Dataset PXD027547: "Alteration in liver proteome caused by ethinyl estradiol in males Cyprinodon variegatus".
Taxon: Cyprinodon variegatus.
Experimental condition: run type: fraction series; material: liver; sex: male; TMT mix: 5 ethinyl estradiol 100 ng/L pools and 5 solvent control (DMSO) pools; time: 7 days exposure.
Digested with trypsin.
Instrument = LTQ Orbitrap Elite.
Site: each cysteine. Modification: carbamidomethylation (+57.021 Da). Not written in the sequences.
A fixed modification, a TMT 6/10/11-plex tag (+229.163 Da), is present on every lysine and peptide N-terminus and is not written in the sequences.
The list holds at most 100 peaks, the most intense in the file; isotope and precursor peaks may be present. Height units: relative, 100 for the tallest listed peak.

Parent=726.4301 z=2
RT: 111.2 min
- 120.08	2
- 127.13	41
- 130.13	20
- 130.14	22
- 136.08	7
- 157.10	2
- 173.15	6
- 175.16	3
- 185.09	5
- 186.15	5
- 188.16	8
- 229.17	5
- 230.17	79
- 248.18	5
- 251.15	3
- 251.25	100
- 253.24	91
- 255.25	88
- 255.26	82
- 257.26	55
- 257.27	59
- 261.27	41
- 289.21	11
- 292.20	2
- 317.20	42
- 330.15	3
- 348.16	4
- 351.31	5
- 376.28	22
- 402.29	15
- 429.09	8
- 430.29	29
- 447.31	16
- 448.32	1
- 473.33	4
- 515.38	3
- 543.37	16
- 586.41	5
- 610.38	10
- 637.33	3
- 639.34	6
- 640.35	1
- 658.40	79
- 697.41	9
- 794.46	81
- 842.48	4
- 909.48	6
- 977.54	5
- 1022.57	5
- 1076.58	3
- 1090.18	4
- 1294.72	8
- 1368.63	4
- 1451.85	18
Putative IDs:
#1 SLLDPSYAK (confidence 0.99)
Modified residues: only the fixed ones | Formula: C61[13C]8H112N12[15N]2O19 | Calculated monoisotopic mass: 1450.8437 Da | Error: +1.3 ppm | Intensity explained: 47% | Cleavages seen: 8 of 8 | Measured neutral mass: 1450.846 Da | Order not shown by the fragments: none
Ion assignments: 127.13 -> reporter | 130.13 -> reporter | 130.14 -> reporter | 136.08 -> imm Y | 230.17 -> whole tag | 289.21 -> a1 | 317.20 -> b1 | 330.15 -> internal PSY-H2O | 348.16 -> internal PSY | 376.28 -> y1 | 402.29 -> a2 | 430.29 -> b2 | 447.31 -> y2 | 448.32 -> y2 M+1 | 515.38 -> a3 | 543.37 -> b3 | 610.38 -> y3 | 658.40 -> b4 | 697.41 -> y4 | 794.46 -> y5 | 842.48 -> b6 | 909.48 -> y6 | 1022.57 -> y7 | 1076.58 -> b8 | 1451.85 -> parent